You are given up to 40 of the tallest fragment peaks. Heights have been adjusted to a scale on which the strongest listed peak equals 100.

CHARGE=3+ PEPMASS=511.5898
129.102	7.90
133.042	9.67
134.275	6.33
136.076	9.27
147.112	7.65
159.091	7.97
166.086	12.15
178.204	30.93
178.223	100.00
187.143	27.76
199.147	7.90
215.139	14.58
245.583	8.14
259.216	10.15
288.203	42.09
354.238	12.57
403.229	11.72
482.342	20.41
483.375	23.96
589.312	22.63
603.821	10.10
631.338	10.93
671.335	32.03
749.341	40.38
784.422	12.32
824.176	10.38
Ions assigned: 288.203: y(2), 403.229: y(3), 589.312: y(4), 749.341: y(5), 671.335: b(5), 784.422: b(6), 133.042: Imm-C(cam), 159.091: Imm-W
Possible identities:
1. K[GG]DAELLC[Carbamidomethyl]WDLR [firm, 99%]
PTMs: a diglycine remnant of ubiquitin on K1 and carbamidomethylation on C7 | Elemental formula: C66H105N19O21S | Explained intensity: 35% | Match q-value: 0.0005 | Protein match: Telomerase Cajal body protein 1 (WRAP53, Q9BUR4) | Observed mass: 1531.748 Da | Order not shown by the fragments: K1-L5, L10-R11

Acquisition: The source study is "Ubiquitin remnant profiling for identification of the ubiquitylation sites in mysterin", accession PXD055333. Taxonomy: Homo sapiens. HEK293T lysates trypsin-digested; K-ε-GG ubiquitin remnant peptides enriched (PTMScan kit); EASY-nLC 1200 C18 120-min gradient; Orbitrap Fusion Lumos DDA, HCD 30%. Recorded for this sample: strain: HEK293T; material: cells; genotype: mysterin ATPase mutant (K2426A/K2775A) overexpression; extract: K-ε-GG ubiquitin remnant peptide enrichment. The digest was prepared with trypsin. Acquired on Orbitrap Fusion Lumos with HCD.